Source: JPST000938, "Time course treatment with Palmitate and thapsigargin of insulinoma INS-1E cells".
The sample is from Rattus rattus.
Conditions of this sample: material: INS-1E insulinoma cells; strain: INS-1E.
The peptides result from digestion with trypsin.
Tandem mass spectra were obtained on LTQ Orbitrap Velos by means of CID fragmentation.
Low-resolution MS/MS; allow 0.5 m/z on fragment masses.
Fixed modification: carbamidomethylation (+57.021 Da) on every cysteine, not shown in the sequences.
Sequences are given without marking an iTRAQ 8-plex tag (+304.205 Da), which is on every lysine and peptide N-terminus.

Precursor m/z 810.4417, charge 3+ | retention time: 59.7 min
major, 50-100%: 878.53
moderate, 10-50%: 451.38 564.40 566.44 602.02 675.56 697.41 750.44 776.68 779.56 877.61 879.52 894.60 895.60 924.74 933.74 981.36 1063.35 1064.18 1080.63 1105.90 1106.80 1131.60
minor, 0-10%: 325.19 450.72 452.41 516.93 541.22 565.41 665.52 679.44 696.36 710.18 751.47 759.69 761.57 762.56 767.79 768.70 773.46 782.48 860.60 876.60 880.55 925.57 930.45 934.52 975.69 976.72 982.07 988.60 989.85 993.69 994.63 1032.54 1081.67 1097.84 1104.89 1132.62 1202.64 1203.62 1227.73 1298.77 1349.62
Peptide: ESSAAQPGVAFSVDNTIK
Assignment confidence: 99%
Modified residues: only the fixed ones
Elemental formula: C92[13C]14H173N27[15N]2O35
Calculated mass: 2428.3059 Da
Precursor error: -1.1 ppm
Explained peaks: 878.53 is b6; 933.74 is b16++; 879.52 is b6 M+1; 451.38 is y1; 602.02 is b10++; 894.60 is y5; 924.74 is b16-H2O++; 564.40 is y2; 566.44 is b9++; 1131.60 is b9; 877.61 is y5-NH3; 776.68 is y12++; 1080.63 is y7; 895.60 is y5 M+1; 750.44 is b5; 779.56 is y4; 675.56 is b11++; 665.52 is y3; 1202.64 is b10; 993.69 is y6; 1132.62 is b9 M+1; 1081.67 is y7 M+1; 1349.62 is b11; 565.41 is y2 M+1; 1032.54 is b8; 1203.62 is b10 M+1; 761.57 is y4-H2O; 452.41 is y1 M+1; 679.44 is b4; 994.63 is y6 M+1; 1227.73 is y8; 1298.77 is y9; 751.47 is b5 M+1